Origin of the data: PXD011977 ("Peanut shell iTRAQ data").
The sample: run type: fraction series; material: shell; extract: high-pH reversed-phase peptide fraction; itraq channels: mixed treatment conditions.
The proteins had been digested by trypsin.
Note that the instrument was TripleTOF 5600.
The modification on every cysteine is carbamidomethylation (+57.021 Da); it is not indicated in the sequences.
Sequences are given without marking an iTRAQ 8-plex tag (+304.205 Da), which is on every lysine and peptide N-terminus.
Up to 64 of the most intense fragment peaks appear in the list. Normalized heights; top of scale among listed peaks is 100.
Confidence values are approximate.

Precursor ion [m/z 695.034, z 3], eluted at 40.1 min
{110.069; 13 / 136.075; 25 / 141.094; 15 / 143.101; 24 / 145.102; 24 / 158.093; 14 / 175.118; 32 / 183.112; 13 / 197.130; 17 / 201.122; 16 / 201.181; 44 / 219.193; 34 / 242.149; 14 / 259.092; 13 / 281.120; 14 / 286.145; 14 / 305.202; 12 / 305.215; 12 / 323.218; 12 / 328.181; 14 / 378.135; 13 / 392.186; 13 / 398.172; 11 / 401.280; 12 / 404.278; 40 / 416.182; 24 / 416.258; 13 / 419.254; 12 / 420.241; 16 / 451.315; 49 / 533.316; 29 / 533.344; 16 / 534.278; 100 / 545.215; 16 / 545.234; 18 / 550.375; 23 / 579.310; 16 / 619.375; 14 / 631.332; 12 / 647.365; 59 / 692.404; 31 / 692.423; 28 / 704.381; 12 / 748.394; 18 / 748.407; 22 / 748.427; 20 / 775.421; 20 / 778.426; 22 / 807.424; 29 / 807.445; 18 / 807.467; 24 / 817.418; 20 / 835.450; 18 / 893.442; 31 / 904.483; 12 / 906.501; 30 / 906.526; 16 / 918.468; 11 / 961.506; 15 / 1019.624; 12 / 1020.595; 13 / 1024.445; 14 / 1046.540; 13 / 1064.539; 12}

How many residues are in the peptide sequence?
Number of residues: 15.

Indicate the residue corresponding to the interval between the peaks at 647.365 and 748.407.
Between the peaks lies a gap of 101.042, matching threonine (T), for which the residue mass is 101.048.

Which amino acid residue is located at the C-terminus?
Arginine, symbol R.

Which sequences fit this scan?
NDLTSTQLVDLYLQR (0.99)

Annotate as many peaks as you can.
534.278 b2, 647.365 b3, 175.118 y1, 692.404 y5, 906.501 y7, 136.075 imm. Y, 748.407 b4, 817.418 b5-H2O, 775.421 y13^2, 807.445 y6, 835.450 b5, 619.375 a3, 286.145 y2-NH3, 158.093 y1-NH3, 1046.540 b7-H2O, 416.258 y3, 419.254 b1, 1064.539 b7, 918.468 b6-H2O

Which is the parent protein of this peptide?
Amidase domain-containing protein (Ahy_A03g016451, A0A445E3H1), residues 51 to 65.

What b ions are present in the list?
b1, b2, b3, b4, b5 and b7.